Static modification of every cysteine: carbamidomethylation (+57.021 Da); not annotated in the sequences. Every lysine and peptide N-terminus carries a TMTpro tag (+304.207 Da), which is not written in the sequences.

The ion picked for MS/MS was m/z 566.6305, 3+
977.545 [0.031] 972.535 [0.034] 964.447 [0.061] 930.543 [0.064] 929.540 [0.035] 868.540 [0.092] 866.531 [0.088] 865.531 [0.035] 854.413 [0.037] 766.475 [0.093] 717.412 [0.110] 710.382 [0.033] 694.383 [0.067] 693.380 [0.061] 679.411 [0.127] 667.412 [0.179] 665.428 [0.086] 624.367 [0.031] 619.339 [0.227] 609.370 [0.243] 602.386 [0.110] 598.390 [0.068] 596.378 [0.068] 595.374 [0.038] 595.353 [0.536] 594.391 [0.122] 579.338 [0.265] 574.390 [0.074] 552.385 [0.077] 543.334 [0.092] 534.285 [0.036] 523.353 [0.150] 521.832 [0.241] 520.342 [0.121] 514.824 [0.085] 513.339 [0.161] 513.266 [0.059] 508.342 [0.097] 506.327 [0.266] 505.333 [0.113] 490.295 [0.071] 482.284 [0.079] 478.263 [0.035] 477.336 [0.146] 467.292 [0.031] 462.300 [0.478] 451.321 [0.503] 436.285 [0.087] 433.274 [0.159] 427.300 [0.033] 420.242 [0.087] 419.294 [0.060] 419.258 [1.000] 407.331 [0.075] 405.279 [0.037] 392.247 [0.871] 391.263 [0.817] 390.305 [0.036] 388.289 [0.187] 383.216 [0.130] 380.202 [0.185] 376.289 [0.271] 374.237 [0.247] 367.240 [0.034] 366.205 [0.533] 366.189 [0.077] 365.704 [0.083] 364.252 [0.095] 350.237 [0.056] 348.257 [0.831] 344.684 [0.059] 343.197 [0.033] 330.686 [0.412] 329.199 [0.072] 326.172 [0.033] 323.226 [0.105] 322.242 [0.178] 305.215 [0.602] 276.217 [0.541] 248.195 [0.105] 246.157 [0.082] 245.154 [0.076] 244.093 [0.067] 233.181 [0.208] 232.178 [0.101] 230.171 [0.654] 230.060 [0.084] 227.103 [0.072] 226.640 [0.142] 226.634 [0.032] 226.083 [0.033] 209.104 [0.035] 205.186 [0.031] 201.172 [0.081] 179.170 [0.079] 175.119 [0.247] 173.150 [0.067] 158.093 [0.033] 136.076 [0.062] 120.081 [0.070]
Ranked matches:
#1 SPIDQCNPVHAR [90%]
Modified residues: only the fixed ones
Chemical formula: C65[13C]7H117N21[15N]2O22S
Explained intensity: 18%
Organism: Rattus norvegicus
Stretches of unproven order: P2-I3, Q5-C6
Peak assignments: 175.119 (y1), 246.157 (y2), 383.216 (y3), 482.284 (y4), 579.338 (y5), 693.380 (y6), 392.247 (b1), 602.386 (b3), 717.412 (b4), 158.093 (y1-NH3), 366.189 (y3-NH3), 964.447 (y8-NH3), 364.252 (a1), 574.390 (a3), 305.215 (intact tag)

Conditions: Sample: Rattus norvegicus. Protease used: trypsin. Mass spectrometer: Orbitrap Fusion. Fragmentation method: HCD.